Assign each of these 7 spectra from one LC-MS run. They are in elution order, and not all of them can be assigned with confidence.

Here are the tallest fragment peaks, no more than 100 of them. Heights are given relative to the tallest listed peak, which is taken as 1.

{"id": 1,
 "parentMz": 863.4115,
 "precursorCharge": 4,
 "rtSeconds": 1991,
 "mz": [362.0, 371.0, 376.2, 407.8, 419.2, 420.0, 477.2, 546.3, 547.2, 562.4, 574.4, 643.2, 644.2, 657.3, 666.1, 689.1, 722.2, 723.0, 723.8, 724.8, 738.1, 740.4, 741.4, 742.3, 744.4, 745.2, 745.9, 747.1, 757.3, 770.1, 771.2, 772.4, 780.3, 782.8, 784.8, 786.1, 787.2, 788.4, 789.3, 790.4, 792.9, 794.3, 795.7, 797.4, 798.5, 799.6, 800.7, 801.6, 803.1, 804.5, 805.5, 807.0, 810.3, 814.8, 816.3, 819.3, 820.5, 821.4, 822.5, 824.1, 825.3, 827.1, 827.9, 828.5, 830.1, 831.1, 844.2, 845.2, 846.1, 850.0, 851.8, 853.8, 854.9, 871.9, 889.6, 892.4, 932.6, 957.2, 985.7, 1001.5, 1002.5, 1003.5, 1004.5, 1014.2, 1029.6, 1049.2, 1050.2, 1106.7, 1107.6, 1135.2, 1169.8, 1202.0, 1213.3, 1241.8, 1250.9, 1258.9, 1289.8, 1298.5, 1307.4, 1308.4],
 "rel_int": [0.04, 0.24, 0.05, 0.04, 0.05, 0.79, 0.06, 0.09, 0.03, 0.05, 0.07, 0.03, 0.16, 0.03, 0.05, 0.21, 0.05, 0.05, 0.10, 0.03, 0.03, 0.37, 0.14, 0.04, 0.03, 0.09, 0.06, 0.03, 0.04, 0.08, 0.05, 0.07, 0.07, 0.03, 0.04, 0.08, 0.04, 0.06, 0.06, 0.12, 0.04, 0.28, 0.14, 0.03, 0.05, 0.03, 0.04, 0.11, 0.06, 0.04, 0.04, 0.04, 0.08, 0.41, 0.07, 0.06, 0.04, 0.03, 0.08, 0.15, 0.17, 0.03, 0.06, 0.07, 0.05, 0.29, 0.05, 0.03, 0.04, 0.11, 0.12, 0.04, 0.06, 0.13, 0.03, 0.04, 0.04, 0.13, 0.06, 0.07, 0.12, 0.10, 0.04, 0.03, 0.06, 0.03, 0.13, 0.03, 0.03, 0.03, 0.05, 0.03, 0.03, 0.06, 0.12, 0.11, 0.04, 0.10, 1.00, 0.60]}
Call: (tmt)-K(tmt)TGS(ph)PGGPGVS(ph)GGSPAGGAGGGSSGLPPS(ph)TK(tmt) (35%); or (tmt)-K(tmt)TGS(ph)PGGPGVSGGS(ph)PAGGAGGGSSGLPPS(ph)TK(tmt) (35%); or (tmt)-K(tmt)TGS(ph)PGGPGVS(ph)GGSPAGGAGGGSSGLPPST(ph)K(tmt) (5%); or (tmt)-K(tmt)TGS(ph)PGGPGVSGGS(ph)PAGGAGGGSSGLPPST(ph)K(tmt) (5%); or another sequence or form (20%)
Too few site-determining ions to place the modification firmly.
Assigned peaks for the first candidate: y5-H3PO4++ or y4++ (371.0), y1 (376.2), b4-H3PO4++ (407.8), y5++ (420.0), y3-H3PO4 (546.3), y3-H3PO4 M+1 (547.2), y3 (644.2), b10++ (689.1), b11-H3PO4++ (723.8), y5-H3PO4 (740.4), b14-H3PO4++ (824.1), b16++ (957.2), b25++ (1250.9), b26-H2O++ or b26-NH3++ (1298.5), b26++ (1307.4)

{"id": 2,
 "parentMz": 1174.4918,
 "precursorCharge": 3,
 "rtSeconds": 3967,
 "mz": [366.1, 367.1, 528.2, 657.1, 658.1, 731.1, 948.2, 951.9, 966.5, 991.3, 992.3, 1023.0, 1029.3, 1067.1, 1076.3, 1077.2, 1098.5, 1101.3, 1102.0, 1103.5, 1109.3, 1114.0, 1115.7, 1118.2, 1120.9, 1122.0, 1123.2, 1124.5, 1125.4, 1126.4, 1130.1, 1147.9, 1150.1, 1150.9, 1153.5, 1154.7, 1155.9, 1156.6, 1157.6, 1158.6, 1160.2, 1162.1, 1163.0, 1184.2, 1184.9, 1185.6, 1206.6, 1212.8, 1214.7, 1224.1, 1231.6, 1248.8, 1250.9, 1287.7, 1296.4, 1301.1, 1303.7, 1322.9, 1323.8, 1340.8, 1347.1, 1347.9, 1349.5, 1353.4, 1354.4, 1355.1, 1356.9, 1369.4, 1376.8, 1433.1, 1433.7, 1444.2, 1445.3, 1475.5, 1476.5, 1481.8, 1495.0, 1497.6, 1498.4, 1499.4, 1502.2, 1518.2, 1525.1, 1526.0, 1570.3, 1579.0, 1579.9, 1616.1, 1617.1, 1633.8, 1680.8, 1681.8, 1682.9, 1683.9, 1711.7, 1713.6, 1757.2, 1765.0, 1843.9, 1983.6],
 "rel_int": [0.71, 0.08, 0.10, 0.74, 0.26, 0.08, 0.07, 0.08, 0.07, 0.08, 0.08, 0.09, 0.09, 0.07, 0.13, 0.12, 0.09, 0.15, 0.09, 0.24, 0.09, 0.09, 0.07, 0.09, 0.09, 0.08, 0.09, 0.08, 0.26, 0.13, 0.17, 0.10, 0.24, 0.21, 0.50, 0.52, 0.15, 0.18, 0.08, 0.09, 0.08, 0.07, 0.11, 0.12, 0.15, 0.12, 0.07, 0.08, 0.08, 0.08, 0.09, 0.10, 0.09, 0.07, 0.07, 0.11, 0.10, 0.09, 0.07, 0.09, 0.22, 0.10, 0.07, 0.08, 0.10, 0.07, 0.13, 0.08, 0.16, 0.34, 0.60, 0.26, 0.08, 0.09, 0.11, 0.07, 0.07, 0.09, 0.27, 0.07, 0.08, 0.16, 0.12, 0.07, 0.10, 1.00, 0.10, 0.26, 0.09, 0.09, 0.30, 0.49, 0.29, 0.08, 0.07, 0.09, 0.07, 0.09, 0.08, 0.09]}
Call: no reliable match

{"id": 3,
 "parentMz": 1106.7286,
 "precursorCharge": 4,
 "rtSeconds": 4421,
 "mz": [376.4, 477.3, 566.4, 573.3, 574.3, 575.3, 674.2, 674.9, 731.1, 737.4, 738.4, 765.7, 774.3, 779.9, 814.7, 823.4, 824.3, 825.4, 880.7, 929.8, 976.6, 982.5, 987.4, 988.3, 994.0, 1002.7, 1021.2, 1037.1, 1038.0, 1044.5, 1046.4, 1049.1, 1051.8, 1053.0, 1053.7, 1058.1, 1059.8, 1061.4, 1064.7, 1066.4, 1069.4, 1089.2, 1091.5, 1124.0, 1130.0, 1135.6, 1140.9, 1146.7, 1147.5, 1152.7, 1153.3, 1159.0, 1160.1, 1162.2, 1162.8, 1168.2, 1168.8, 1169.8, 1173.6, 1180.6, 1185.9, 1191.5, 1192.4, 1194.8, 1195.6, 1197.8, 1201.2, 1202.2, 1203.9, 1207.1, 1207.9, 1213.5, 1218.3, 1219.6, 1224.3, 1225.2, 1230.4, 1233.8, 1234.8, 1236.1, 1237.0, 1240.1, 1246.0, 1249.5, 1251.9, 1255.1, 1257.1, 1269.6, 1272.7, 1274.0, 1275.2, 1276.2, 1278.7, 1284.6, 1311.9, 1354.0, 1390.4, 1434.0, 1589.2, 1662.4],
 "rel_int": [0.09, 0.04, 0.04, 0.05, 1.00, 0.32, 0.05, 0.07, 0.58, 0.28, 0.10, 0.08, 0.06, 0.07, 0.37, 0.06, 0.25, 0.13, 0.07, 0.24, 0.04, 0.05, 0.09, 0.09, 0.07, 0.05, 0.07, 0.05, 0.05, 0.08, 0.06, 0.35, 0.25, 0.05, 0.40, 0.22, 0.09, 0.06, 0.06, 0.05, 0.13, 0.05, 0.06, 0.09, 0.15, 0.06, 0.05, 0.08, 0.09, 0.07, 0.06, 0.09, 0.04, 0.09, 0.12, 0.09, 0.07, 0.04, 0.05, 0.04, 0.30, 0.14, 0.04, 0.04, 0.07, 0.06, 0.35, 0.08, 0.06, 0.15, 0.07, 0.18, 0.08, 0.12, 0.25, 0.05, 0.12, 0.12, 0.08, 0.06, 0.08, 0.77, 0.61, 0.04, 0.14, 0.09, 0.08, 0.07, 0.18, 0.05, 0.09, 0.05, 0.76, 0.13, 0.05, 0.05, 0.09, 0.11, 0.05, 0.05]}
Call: (tmt)-K(tmt)AEMGRFS(ph)ISPDEDSSSYS(ph)SNS(ph)DFNYSYPTK(tmt) (15%); or (tmt)-K(tmt)AEMGRFS(ph)ISPDEDSSSYSS(ph)NS(ph)DFNYSYPTK(tmt) (15%); or (tmt)-K(tmt)AEMGRFS(ph)ISPDEDS(ph)S(ph)SYSSNSDFNYSYPTK(tmt) (10%); or (tmt)-K(tmt)AEMGRFS(ph)ISPDEDSSS(ph)YSSNS(ph)DFNYSYPTK(tmt) (10%); or another sequence or form (50%)
Too few site-determining ions to place the modification firmly.
Assigned peaks for the first candidate: y1 (376.4), y2 (477.3), b6++ (566.4), y3 (574.3), y3 M+1 (575.3), b9-H3PO4++ (731.1), y4 (737.4), y4 M+1 (738.4), b9++ (779.9), y5 (824.3), y5 M+1 (825.4), b12-H3PO4++ (880.7), b12++ (929.8), y14-H3PO4++ (982.5), y6 (987.4), b13++ (994.0), b14-H3PO4++ (1002.7), b14++ (1051.8), y16-H3PO4++ (1069.4), y17++ (1162.2), b26+++ (1201.2), y28+++ (1213.5), y18++ (1219.6), b18-NH3++ or b18-H2O++ (1255.1), b7 (1278.7), b20++ or y21++ (1390.4), y22++ (1434.0)

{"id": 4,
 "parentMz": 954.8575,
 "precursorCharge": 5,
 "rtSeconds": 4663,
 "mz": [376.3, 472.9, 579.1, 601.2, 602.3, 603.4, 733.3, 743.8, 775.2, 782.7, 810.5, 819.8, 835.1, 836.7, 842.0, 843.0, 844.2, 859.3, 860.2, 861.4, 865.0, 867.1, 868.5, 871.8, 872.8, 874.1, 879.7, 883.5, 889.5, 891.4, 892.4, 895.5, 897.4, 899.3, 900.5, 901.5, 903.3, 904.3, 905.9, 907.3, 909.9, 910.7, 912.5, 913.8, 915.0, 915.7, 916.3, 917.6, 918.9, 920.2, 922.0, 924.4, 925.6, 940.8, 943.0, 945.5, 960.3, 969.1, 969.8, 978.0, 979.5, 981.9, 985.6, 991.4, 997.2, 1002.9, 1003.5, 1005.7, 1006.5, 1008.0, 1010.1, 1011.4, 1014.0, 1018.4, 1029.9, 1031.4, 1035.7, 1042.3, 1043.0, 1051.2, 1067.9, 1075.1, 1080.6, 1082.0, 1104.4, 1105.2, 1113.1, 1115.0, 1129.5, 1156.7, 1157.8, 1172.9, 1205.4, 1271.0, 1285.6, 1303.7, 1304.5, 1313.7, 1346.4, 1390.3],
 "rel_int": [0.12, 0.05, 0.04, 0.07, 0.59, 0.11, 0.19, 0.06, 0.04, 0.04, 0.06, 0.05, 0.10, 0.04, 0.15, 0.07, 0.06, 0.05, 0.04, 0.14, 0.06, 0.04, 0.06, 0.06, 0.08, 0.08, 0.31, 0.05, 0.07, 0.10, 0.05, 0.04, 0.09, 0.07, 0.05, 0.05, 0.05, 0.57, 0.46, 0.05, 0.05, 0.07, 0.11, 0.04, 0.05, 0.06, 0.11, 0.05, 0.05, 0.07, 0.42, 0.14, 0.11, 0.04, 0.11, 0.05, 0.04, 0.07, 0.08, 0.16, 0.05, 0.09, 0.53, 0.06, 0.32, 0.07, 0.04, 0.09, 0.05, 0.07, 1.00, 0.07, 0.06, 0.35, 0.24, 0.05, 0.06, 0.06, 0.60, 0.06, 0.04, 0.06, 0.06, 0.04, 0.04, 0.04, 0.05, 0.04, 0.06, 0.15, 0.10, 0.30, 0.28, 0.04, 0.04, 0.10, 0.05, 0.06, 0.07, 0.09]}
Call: (tmt)-ANTSGDFEK(tmt)DDDAYK(tmt)TEDS(ph)DDIHFEPVVQMPEK(tmt) with an M+1 precursor (50%); or (tmt)-ANTS(ph)GDFEK(tmt)DDDAYK(tmt)TEDSDDIHFEPVVQMPEK(tmt) with an M+1 precursor (20%); or (tmt)-ANT(ph)SGDFEK(tmt)DDDAYK(tmt)TEDSDDIHFEPVVQMPEK(tmt) with an M+1 precursor (10%); or (tmt)-ANTSGDFEK(tmt)DDDAYK(tmt)T(ph)EDSDDIHFEPVVQMPEK(tmt) with an M+1 precursor (10%)
Too few site-determining ions to place the modification firmly.
Assigned peaks for the first candidate: y1 (376.3), y3 (602.3), y4 (733.3), y12++ (842.0), y5 (861.4), b7-H2O (904.3), b21-H3PO4+++ (997.2), b21+++ (1029.9), y8 (1156.7), y8 M+1 (1157.8), b25-H3PO4+++ or b15++ (1172.9), b25+++ (1205.4), y9 (1285.6), b28+++ (1303.7)

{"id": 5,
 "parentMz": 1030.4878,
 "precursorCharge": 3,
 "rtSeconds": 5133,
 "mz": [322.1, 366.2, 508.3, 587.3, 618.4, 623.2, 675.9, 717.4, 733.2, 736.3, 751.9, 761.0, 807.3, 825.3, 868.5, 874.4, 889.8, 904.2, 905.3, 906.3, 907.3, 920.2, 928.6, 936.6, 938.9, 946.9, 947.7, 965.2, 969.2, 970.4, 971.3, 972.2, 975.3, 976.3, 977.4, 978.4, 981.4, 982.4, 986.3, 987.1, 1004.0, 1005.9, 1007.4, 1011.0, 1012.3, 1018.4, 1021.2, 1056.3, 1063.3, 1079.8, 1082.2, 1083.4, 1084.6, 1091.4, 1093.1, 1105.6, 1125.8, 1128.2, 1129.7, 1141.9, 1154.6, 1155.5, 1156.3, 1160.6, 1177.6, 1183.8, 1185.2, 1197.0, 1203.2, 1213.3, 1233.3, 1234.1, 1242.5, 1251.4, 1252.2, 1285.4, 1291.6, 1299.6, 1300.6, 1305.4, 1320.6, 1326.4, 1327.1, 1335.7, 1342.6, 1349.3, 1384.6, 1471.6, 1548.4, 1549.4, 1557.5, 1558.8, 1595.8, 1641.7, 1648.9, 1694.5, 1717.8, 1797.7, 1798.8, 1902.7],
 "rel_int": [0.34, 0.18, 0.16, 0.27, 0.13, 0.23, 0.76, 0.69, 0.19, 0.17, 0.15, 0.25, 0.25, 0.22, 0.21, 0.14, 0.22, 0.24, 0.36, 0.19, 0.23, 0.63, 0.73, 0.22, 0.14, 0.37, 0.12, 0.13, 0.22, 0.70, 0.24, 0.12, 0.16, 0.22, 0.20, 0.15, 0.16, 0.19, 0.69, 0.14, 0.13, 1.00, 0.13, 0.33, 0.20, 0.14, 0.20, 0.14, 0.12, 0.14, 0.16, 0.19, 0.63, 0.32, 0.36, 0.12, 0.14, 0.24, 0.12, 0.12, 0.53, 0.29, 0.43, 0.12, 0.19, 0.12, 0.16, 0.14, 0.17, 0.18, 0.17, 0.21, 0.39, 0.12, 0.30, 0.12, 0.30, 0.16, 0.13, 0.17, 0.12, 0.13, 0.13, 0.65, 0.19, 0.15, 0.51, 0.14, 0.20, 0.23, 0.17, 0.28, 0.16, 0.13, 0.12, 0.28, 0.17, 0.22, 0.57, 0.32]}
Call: (tmt)-K(tmt)PALGFYDT(ph)SEENYQALDADFR with an M+1 precursor (45%); or (tmt)-K(tmt)PALGFYDTS(ph)EENYQALDADFR with an M+1 precursor (10%); or another sequence or form (45%)
Too few site-determining ions to place the modification firmly.
Assigned peaks for the first candidate: y2 (322.1), y4 (508.3), b1 (587.3), b7++ (618.4), y5 (623.2), b8++ (675.9), b9-H3PO4++ (717.4), y6 (736.3), b10-H3PO4++ (761.0), y7 (807.3), b4 (868.5), b11++ (874.4), b12++ (938.9), b13-H3PO4++ (946.9), b15-H3PO4++ (1093.1), b16-H3PO4++ (1128.2), b15++ (1141.9), b16++ (1177.6), y20++ (1203.2), b18-H3PO4++ or y21-H2O++ (1242.5), b18++ (1291.6), b19++ (1327.1), b20++ (1384.6)

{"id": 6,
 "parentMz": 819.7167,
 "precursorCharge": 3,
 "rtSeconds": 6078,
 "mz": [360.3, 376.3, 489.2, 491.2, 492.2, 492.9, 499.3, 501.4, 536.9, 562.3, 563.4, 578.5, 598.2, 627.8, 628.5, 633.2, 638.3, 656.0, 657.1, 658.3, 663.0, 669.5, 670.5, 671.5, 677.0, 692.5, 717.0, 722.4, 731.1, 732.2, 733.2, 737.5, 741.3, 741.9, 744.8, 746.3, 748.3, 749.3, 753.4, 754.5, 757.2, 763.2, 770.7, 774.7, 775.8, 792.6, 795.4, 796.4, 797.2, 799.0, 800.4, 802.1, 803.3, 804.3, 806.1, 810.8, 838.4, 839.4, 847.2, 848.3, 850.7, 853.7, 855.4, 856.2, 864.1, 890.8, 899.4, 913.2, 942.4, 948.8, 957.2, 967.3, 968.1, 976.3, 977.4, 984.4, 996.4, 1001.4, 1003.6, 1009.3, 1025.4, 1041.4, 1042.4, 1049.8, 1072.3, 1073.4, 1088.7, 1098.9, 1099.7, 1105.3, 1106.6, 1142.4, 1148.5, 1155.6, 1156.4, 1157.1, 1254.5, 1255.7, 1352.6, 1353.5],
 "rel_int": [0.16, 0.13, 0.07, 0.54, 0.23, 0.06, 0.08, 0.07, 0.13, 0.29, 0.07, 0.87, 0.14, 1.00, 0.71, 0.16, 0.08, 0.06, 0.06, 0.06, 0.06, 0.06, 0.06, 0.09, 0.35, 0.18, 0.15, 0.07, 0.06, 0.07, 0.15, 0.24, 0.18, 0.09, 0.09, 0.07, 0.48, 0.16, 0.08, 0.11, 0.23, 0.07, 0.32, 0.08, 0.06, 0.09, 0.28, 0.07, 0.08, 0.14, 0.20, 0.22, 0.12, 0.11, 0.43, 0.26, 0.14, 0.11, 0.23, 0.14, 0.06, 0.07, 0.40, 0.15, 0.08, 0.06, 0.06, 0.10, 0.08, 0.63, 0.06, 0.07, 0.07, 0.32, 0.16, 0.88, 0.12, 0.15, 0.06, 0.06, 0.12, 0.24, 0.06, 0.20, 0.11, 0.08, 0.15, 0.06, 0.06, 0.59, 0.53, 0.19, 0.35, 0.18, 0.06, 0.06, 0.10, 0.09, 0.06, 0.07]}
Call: (tmt)-GFGFVTYAT(ph)VEEVDAAMNAR (90%); or (tmt)-GFGFVT(ph)YATVEEVDAAMNAR (10%)
Too few site-determining ions to place the modification firmly.
Assigned peaks for the first candidate: y3 (360.3), y4 or b3 (491.2), y5 (562.3), y5 M+1 (563.4), b10-H3PO4++ (627.8), y6 (633.2), b4 (638.3), b10++ (677.0), b11-H3PO4++ (692.5), b5 (737.5), b11++ (741.3), y7 (748.3), y7 M+1 (749.3), b12-H3PO4++ (757.2), b12++ (806.1), y14++ (810.8), b6 (838.4), y8 (847.2), y8 M+1 (848.3), b13++ (855.4), b14-H3PO4++ (864.1), b15-H3PO4++ (899.4), b14++ (913.2), b15++ (948.8), y9 (976.3), y9 M+1 (977.4), y17++ or b16++ (984.4), b7 (1001.4), b17++ (1049.8), b8 (1072.3), b8 M+1 (1073.4), y10 (1105.3), b18++ (1106.6), b19++ (1142.4), b9-H3PO4 (1155.6), b10-H3PO4 (1254.5), b10-H3PO4 M+1 (1255.7), b10 (1352.6)

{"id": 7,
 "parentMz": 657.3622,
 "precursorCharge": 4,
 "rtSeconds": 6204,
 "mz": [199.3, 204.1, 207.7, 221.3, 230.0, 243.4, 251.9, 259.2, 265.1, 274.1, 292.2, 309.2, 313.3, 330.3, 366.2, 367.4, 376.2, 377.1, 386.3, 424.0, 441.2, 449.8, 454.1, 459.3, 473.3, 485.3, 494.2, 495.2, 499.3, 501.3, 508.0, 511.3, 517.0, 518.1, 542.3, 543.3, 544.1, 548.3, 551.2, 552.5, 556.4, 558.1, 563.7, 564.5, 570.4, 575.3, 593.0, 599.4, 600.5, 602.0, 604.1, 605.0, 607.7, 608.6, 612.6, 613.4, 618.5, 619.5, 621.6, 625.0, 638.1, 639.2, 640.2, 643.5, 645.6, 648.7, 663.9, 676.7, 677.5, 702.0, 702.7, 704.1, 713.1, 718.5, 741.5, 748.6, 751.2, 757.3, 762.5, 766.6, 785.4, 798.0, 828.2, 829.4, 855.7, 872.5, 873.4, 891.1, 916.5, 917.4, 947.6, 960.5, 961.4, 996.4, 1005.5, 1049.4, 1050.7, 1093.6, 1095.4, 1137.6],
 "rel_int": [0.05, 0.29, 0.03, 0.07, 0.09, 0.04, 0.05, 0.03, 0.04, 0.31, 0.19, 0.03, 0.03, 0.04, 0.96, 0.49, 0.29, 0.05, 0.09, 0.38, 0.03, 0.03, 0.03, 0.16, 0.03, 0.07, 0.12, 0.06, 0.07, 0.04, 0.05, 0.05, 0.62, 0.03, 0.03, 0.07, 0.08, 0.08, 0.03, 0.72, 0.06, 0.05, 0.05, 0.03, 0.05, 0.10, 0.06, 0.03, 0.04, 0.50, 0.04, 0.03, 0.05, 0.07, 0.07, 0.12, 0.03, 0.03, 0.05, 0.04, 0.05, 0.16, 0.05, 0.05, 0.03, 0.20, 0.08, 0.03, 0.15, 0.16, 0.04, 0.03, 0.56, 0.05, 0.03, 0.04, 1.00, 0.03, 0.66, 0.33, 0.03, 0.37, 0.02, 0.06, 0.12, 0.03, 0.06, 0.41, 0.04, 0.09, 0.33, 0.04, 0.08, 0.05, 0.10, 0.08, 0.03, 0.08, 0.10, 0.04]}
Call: (tmt)-VLNTGS(ph)DVEEAVADALK(tmt)K(tmt) (65%); or (tmt)-VLNT(ph)GSDVEEAVADALK(tmt)K(tmt) (35%)
Too few site-determining ions to place the modification firmly.
Protein: CLIP-associating protein 2 (CLASP2, O75122)
Location: 591-608
Assigned peaks for the first candidate: y1 (376.2), y1 M+1 (377.1), y3++ (424.0), y4++ (459.3), y5++ (517.0), y6++ (552.5), b3 (556.4), y7++ (602.0), b10++ (677.5), y9++ (702.0), b11++ (713.1), b12++ (762.5), y10++ (766.6), b13++ (798.0), b14++ (855.7), b15++ (891.1), y4 (917.4), b16++ (947.6), b7 (996.4), b8 (1095.4)

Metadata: The sample analysed here came from Homo sapiens. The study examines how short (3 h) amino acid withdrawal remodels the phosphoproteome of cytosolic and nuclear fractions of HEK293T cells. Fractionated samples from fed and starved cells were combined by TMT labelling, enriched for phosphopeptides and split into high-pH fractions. Sample conditions: strain: HEK293T; material: cells; extract: phosphopeptide enrichment (Fe-NTA); fraction: 6. Cleaved with trypsin. Measured on Orbitrap Fusion Lumos (CID). Low-resolution MS/MS; allow 0.5 m/z on fragment masses.